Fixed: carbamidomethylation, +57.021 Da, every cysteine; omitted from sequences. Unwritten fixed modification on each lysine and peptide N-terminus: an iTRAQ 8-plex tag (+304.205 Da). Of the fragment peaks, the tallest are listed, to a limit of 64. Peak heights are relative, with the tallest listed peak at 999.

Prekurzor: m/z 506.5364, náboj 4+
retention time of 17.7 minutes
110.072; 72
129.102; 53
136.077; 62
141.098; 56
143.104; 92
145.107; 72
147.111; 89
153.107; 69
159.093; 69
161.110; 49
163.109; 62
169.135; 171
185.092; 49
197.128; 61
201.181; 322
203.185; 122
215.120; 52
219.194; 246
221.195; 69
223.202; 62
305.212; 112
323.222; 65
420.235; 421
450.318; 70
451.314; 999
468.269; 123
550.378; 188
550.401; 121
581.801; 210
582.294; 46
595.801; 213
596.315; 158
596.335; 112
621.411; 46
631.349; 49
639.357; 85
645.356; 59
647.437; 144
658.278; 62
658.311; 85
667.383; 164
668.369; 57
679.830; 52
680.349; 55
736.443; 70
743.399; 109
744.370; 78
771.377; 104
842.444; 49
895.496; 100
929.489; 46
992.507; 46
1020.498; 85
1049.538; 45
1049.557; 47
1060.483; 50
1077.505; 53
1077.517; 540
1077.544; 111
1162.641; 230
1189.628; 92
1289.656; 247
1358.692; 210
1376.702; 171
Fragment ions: 159.093 immonium W | 169.135 int(PV-CO) | 185.092 int(SP) | 197.128 int(PV) | 305.212 whole tag | 420.235 b1 | 451.314 y1 | 550.378 y2 | 595.801 b7²⁺ | 631.349 y9²⁺ | 647.437 y3 | 680.349 b9-NH3²⁺ | 992.507 a5 | 1020.498 b5 | 1060.483 b6-NH3 | 1077.517 b6 | 1289.656 b8 | 1358.692 b9-H2O | 1376.702 b9
Likeliest peptide: DWREEGIVSPVK (0.99)
Modified residues: only the fixed ones | Formula: C77[13C]14H147N23[15N]2O26 | Calculated mass: 2022.1359 Da | Precursor error: -9.6 ppm | Explained intensity: 48% | Bonds covered: 9 of 11 | From protein: Cysteine proteinase (Ahy_A01g001703, A0A445EPK8) | Measured neutral mass: 2022.116 Da | Residues whose order the peaks leave open: W2-R3

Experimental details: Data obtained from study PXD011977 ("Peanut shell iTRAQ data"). This sample is of Arachis hypogaea origin. Sample details: run type: fraction series; material: shell; extract: high-pH reversed-phase peptide fraction; itraq channels: mixed treatment conditions. Proteins were proteolysed with trypsin. Instrument: TripleTOF 5600.